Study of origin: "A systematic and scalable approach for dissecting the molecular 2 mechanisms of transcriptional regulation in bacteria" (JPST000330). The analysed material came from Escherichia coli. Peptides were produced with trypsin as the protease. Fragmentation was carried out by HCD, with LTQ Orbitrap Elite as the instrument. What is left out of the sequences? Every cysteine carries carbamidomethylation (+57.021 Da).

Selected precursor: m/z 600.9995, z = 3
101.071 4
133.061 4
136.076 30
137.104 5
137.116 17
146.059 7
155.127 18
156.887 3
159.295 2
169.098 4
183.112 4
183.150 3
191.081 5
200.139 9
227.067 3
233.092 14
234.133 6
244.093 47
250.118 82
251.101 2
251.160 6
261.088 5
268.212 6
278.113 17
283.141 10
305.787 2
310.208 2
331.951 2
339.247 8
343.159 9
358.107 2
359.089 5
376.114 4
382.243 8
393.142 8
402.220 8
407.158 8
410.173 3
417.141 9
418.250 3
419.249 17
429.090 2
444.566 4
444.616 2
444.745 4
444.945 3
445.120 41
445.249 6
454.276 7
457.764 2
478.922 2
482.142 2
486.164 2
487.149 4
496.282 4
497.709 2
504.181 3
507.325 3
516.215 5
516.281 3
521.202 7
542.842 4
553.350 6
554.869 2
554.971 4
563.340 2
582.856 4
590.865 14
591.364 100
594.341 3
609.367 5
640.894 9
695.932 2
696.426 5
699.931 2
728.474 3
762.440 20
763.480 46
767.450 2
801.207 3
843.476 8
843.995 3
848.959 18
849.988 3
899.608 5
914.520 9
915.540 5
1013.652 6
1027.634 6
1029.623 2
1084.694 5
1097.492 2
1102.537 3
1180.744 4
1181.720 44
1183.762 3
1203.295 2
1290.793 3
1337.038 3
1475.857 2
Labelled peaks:
ion	m/z
y11^2+	591.36
a2	250.12
int(DQ)	244.09
y7	763.48
y11	1181.72
immonium Y	136.08
y14^2+	762.44
y1	155.13
int(PANK(+8.01))	419.25
b2	278.11
y1-18	137.12
int(PAN)	283.14
int(DQV)	343.16
y12^2+	640.89
y7^2+	382.24
y3	339.25
int(YDQ)	407.16
b3	393.14
b4	521.20
y4	454.28
int(NK(+8.01))	251.16
y2	268.21
y5	553.35
y13-17^2+	696.43
b2-17	261.09
b3-17	376.11
y11-17^2+	582.86
immonium Q	101.07
int(PA)	169.10
y10^2+	542.84
b4-17	504.18
y9^2+	507.33
y13-18^2+	695.93
Best candidate: NYDQVPANK(+8.01)PIVDAIK(+8.01)
Conf.: 0.99
Modifications: a heavy SILAC label on K9 and a heavy SILAC label on K16
Elemental formula: C68[13C]12H129N17[15N]4O25
Theoretical neutral mass: 1799.9752 Da
Error: +0.8 ppm
Bonds covered: 12 of 15